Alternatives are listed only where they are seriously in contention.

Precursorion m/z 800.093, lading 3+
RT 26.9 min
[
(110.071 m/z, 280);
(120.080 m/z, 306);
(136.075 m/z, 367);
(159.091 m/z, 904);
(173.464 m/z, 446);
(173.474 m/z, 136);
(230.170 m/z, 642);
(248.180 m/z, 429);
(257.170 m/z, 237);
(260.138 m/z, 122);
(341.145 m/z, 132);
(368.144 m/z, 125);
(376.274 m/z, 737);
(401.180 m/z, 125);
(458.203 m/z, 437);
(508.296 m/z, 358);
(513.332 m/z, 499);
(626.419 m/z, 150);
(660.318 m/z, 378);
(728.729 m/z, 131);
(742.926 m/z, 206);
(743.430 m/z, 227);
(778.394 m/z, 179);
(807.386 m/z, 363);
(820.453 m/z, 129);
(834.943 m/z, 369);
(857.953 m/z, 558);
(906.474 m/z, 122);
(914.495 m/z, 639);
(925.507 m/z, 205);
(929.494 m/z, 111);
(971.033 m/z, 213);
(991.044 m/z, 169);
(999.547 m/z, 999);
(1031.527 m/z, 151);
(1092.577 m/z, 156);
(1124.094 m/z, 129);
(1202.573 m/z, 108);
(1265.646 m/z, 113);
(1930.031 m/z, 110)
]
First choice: (+42.01)-ATWGLLDDK(+229.16)EENELHK(+229.16) - very strong, 99%
Modified residues: acetylation on the N-terminus, a TMT 6/10/11-plex tag on K9 and a TMT 6/10/11-plex tag on K16
Elemental formula: C101[13C]8H170N24[15N]2O34
Calculated monoisotopic mass: 2397.2582 Da
Explained intensity: 59%
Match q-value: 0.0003
Protein: Uncharacterized protein (CTHT_0054220, G0SBN6)
Residues: 2-17
Fragment annotation: imm(H) at 110.071, imm(W) at 159.091, intact tag at 230.170, y2²⁺ at 257.170, y1 at 376.274, b3 at 401.180, b4 at 458.203, y2 at 513.332, y3 at 626.419, y14³⁺ at 728.729, y8²⁺ at 742.926, y8²⁺ isotope at 743.430, y10²⁺ at 857.953, y11²⁺ at 914.495, y12²⁺ at 971.033, y13²⁺ at 999.547, y14²⁺ at 1092.577

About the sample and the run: Derived from Thermochaetoides thermophila. Sample conditions: strain: CGMCC 3.17990; material: mycelium; medium: CCM medium; time: 3 days growth; temperature: 30, 50 and 55 °C mixed in one TMT set; fraction: 6. Enzyme: trypsin. Instrument and fragmentation method: Q Exactive Plus, HCD.